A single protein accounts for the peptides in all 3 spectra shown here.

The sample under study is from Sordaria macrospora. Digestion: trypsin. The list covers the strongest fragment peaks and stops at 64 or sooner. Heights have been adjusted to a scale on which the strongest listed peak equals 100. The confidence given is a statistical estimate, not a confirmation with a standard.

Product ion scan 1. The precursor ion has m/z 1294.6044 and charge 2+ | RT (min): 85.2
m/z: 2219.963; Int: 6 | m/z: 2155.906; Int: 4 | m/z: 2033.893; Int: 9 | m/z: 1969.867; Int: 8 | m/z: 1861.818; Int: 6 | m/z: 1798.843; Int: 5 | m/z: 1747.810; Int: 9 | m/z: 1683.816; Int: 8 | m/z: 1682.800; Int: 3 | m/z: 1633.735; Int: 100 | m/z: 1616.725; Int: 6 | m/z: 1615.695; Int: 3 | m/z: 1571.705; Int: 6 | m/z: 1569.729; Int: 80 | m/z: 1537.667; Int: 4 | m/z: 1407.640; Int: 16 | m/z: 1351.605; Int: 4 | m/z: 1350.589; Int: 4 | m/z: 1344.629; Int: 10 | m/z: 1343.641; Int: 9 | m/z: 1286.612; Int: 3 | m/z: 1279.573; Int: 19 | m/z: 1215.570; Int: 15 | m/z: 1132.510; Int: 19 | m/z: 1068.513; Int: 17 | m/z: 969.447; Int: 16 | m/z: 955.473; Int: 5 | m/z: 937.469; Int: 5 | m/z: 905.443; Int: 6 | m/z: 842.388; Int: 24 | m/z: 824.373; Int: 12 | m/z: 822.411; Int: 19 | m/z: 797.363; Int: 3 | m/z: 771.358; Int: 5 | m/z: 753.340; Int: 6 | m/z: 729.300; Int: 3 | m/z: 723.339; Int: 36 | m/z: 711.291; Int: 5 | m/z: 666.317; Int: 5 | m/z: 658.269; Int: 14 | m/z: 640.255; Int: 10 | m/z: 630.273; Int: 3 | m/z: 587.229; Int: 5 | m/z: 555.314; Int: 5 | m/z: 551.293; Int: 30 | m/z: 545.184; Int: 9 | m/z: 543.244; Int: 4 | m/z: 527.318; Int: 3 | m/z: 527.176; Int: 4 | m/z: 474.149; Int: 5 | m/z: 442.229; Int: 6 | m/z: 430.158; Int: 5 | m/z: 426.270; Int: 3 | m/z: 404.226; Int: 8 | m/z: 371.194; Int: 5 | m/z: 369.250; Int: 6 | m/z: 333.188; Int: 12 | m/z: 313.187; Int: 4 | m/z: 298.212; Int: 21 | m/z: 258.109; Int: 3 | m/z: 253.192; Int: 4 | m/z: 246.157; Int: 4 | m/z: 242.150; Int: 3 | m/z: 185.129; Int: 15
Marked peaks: 246.157 y2 +AR, 333.188 y3 +S, 404.226 y4 +A, 551.293 y5 +F, 666.317 y6 +D, 723.339 y7 +G, 822.411 y8 +V, 969.447 y9 +M(+15.99), 1132.510 y10 +Y, 1279.573 y11 +F, 1407.640 y13 +GA, 1633.735 y15 +PE, 2033.893 y19, 2219.963 y21 +GE, 185.129 b2 +AI, 298.212 b3 +L, 369.250 b4 +A, 426.270 b5 +G, 555.314 b6 +E, 842.388 b9 +GDD, 955.473 b10 +L, 905.443 y9-CH4SO, 1068.513 y10-CH4SO, 1286.612 y12-CH4SO, 1343.641 y13-CH4SO, 1569.729 y15-CH4SO, 824.373 b9-H2O, 937.469 b10-H2O, 527.318 a6, 242.150 int. LAG, 258.109 int. AGE, 371.194 int. LAGE
Suggested sequence: AILAGEGDDLPEGAFYM(+15.99)VGDFASAR
Chance of being right: 0.99
Next best: none close

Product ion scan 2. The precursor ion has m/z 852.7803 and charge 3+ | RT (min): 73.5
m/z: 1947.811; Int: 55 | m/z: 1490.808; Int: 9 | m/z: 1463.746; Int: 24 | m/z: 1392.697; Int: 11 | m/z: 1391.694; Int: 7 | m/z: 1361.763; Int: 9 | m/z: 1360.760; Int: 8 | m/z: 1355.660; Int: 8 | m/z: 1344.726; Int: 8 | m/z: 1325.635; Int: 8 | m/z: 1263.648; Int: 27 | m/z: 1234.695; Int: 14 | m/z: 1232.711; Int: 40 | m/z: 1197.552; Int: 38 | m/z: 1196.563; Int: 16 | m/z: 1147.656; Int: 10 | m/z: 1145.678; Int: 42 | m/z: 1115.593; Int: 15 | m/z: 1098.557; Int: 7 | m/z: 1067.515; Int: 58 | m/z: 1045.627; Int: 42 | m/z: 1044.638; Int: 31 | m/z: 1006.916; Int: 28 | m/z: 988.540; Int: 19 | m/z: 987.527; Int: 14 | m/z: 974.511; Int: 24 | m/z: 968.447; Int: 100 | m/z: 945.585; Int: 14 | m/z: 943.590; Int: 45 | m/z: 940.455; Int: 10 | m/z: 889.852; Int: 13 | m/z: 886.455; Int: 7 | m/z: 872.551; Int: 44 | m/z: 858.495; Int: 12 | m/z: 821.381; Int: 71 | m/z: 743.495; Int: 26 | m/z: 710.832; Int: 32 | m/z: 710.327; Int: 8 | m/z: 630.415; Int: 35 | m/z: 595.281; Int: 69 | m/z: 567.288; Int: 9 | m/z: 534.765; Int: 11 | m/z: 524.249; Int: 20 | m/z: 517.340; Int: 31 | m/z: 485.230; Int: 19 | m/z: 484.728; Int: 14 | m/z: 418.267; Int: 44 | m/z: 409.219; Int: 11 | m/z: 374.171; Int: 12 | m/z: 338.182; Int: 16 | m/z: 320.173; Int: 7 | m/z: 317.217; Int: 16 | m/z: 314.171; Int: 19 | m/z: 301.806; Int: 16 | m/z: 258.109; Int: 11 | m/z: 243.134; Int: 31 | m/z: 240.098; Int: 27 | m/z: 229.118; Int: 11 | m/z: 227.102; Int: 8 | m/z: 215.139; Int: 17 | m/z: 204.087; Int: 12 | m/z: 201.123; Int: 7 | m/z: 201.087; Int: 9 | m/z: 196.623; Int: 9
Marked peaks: 317.217 y3 +GIK, 418.267 y4 +T, 517.340 y5 +V, 630.415 y6 +L, 743.495 y7 +I, 872.551 y8 +E, 943.590 y9 +A, 1044.638 y10 +T, 1145.678 y11 +T, 1232.711 y12 +S, 1360.760 y13 +Q, 201.123 b2 +SI, 338.182 b3 +H, 409.219 b4 +A, 524.249 b5 +D, 595.281 b6 +A, 821.381 b8 +PE, 968.447 b9 +F, 484.728 b9(2+), 1067.515 b10 +V, 1196.563 b11 +E, 320.173 b3-H2O, 567.288 a6, 940.455 a9, 201.087 int. AE, 215.139 int. EI-CO, 227.102 int. PE, 229.118 int. VE, 240.098 int. EQ-H2O, 243.134 int. EI, 258.109 int. EQ, 314.171 int. AEI, 374.171 int. PEF, 1361.763 y13 13C
Suggested sequence: SIHADAPEFVEQSTTAEILVTGIK
Chance of being right: 0.99
Next best: none close

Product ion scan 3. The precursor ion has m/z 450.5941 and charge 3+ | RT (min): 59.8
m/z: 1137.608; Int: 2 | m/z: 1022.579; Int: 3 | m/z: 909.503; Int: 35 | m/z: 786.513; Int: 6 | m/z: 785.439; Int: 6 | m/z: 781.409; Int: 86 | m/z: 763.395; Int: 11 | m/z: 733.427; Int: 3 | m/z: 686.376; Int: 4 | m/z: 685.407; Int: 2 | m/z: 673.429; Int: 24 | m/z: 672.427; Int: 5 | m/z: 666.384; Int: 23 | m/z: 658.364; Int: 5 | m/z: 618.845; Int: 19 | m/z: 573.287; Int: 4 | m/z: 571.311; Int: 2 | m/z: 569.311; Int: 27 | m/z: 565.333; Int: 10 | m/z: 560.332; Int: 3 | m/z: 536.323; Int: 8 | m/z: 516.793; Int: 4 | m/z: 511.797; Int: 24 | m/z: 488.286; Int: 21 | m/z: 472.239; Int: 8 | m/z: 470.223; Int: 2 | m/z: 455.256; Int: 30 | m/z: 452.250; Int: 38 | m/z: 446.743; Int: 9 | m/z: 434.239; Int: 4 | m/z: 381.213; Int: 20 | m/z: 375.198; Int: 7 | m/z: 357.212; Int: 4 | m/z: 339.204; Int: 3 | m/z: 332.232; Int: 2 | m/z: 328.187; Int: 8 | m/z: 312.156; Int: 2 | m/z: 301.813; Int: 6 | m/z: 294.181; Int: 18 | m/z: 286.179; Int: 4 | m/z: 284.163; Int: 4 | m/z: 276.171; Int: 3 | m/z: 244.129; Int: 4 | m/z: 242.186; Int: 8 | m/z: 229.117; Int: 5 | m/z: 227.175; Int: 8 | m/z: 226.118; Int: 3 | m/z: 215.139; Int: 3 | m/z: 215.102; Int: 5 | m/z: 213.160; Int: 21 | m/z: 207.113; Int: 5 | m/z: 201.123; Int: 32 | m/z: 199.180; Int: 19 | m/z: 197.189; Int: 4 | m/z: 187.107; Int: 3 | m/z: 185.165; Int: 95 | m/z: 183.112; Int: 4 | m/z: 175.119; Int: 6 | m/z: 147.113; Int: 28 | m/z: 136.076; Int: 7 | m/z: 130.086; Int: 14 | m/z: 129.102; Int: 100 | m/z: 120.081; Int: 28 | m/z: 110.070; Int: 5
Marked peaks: 147.113 y1 +K, 294.181 y2 +F, 381.213 y3 +S, 452.250 y4 +A, 565.333 y5 +I, 666.384 y6 +T, 781.409 y7 +D, 909.503 y8 +K, 455.256 y8(2+), 1022.579 y9 +L, 511.797 y9(2+), 1137.608 y10 +D, 569.311 y10(2+), 618.845 y11(2+) +V, 213.160 b2 +LV, 328.187 b3 +D, 785.439 b7, 129.102 y1-H2O, 130.086 y1-NH3, 276.171 y2-H2O, 434.239 y4-H2O, 763.395 y7-H2O, 446.743 y8-NH3(2+), 185.165 a2, 187.107 int. VD-CO, 201.123 int. DL-CO, 215.102 int. VD, 215.139 int. TI, 229.117 int. DL, 242.186 int. LK, 244.129 int. KD, 286.179 int. TIA, 357.212 int. DLK, 472.239 int. DLKD, 120.081 imm F
Suggested sequence: LVDLKDTIASFK
Chance of being right: 0.99
Next best: none close

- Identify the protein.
  ATP synthase subunit beta (SMACR_04164, A0A8S8ZKG8).

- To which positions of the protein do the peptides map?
  SIHADAPEFVEQSTTAEILVTGIK (154-177), LVDLKDTIASFK (469-480), AILAGEGDDLPEGAFYMVGDFASAR (481-505).

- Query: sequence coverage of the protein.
  61 of 519 amino acid residues (12%).